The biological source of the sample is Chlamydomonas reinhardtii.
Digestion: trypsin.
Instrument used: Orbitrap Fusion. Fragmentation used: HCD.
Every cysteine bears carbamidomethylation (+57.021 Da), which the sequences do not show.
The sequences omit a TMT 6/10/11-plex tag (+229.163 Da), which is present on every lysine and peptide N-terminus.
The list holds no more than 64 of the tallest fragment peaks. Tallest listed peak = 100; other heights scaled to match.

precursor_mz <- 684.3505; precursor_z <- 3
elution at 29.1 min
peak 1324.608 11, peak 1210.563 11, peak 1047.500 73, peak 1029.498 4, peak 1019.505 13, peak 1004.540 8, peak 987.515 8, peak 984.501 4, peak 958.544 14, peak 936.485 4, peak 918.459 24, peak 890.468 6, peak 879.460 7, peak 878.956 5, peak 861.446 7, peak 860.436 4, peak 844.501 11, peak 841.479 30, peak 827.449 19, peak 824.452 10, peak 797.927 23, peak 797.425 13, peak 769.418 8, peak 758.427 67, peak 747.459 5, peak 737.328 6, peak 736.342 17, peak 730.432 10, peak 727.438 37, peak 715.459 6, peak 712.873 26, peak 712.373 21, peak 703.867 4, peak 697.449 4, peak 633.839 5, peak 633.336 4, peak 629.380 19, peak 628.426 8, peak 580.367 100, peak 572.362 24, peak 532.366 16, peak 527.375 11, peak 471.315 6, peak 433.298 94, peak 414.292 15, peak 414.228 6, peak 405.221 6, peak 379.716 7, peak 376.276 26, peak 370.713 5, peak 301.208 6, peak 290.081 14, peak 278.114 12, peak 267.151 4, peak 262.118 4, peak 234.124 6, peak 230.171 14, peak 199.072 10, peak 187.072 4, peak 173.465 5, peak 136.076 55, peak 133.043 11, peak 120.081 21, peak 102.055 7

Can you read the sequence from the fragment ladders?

Precursor record: m/z 684.3505 | charge 3+ | neutral mass 2050.030 Da.

The y-ion series, read from the C-terminus, with a start of 19.018 (water plus a proton):
y1 376.276: +357.258 = K(+229.16)
y2 433.298: +57.022 = G
y3 580.367: +147.069 = F
y4 727.438: +147.071 = F
y5 841.479: +114.041 = N
y6 1004.540: +163.061 = Y
What remains between the final y ion and the whole peptide (MH+)? 1046.50 = unidentified residues

The b ladder begins at 1.007 (a proton) and is read from the N-terminus:
b1 301.208: +300.201 = A with the terminal +229.16
b2 414.292: +113.084 = L/I
b3 471.315: +57.023 = G
b4 572.362: +101.047 = T
b5 629.380: +57.018 = G
b6 758.427: +129.047 = E
b7 918.459: +160.032 = C(+57.02)
b8 1047.500: +129.041 = E
b9 1210.563: +163.063 = Y
b10 1324.608: +114.045 = N

Answer: the peptide is ALGTGECEYNFFGK, with calculated mass 2050.024 Da. The masses do not tell L from I, so that choice is not read from the ladders.

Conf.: 99%
Peaks accounted for: 580.367 is y3, 433.298 is y2, 1047.500 is b8, 758.427 is b6, 136.076 is Y immonium, 727.438 is y4, 841.479 is y5, 376.276 is y1, 918.459 is b7, 572.362 is b4, 120.081 is F immonium, 629.380 is b5, 414.292 is b2, 230.171 is whole tag, 290.081 is internal-EC, 1019.505 is a8, 278.114 is internal-YN, 1210.563 is b9, 133.043 is C(cam) immonium, 1324.608 is b10, 730.432 is a6, 824.452 is y5-NH3, 987.515 is y6-NH3, 1004.540 is y6, 102.055 is E immonium, 471.315 is b3, 301.208 is b1, 234.124 is internal-NF-CO, 890.468 is a7, 187.072 is internal-GE, 1029.498 is b8-H2O, 262.118 is internal-NF